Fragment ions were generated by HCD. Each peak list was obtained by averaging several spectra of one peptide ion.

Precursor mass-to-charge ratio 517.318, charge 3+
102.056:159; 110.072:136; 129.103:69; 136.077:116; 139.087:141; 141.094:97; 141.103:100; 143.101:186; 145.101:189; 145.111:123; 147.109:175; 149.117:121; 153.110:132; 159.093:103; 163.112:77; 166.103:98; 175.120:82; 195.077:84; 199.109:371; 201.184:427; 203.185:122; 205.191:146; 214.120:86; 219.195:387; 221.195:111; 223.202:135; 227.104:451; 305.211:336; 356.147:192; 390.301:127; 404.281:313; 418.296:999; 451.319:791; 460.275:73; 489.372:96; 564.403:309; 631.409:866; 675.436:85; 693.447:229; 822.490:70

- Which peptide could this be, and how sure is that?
  #1 [+304.2054]-LVNPEELK[+304.2054] (prob. 99%)

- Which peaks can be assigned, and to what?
  - 102.06: imm. E
- 199.11: int. PE-CO
- 214.12: int. VN
- 227.10: int. PE
- 305.21: cleaved tag
- 356.15: int. PEE
- 390.30: a1
- 418.30: b1
- 451.32: y1
- 460.28: y5^2+
- 489.37: a2
- 564.40: y2
- 631.41: b3
- 675.44: y3-H2O
- 693.45: y3
- 822.49: y4

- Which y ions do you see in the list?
  y1, y2, y3, y4 and y5.

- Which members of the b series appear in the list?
  b1 and b3.

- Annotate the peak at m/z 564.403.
  m/z 564.403: y2, the last 2 residues (LK), charge 1+.